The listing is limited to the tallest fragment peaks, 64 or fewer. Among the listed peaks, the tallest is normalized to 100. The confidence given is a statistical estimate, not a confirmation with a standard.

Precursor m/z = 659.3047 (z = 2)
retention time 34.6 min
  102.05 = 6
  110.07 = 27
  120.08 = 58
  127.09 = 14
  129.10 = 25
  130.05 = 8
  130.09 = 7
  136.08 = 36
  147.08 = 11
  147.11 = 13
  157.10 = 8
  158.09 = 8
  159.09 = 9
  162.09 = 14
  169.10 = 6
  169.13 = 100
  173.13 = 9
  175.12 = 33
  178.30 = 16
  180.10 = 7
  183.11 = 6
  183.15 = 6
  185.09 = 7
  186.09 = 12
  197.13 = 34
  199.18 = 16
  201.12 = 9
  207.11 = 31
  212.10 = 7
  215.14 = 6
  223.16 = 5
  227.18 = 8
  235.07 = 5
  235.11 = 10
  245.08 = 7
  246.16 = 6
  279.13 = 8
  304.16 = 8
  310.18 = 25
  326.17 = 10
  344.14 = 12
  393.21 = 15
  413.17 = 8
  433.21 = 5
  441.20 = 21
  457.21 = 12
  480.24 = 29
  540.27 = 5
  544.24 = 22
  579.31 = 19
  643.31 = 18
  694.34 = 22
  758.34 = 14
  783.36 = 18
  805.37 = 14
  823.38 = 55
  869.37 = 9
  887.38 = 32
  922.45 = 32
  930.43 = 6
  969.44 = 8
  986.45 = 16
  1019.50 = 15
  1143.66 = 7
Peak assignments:
y1+ +K	147.11
y2+ +Y	310.18
y3+ +M[Oxidation]	457.21
y4+ +S	544.24
y5+ +V	643.31
y6+ +D	758.34
y7+ +E	887.38
y8+ +V	986.45
b2+ +FS	235.11
y1-H2O+	129.10
y1-NH3+	130.09
y3-CH4SO+	393.21
y4-CH4SO+	480.24
y5-CH4SO+	579.31
y6-CH4SO+	694.34
y7-CH4SO+	823.38
y7-H2O+	869.37
y8-CH4SO+	922.45
y9-CH4SO+	1019.50
a2+	207.11
internal-PVE	326.17
internal-VED	344.14
internal-PVED	441.20
internal-PVEDV	540.27
imm E	102.05
imm F	120.08
imm Y	136.08
Proposed sequence: FSPVEDVSM[Oxidation]YK, 99%
Modifications: oxidation on M9
Theoretical neutral mass: 1316.5959 Da
Bonds covered: 9 of 10
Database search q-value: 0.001
Taxon: Scylla paramamosain
Observed mass: 1316.595 Da
Residues whose order the peaks leave open: F1-S2

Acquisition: The analysed material came from Scylla paramamosain. Digestion of the proteins employed trypsin. Instrument used: Orbitrap Fusion Lumos. Fragmentation used: HCD.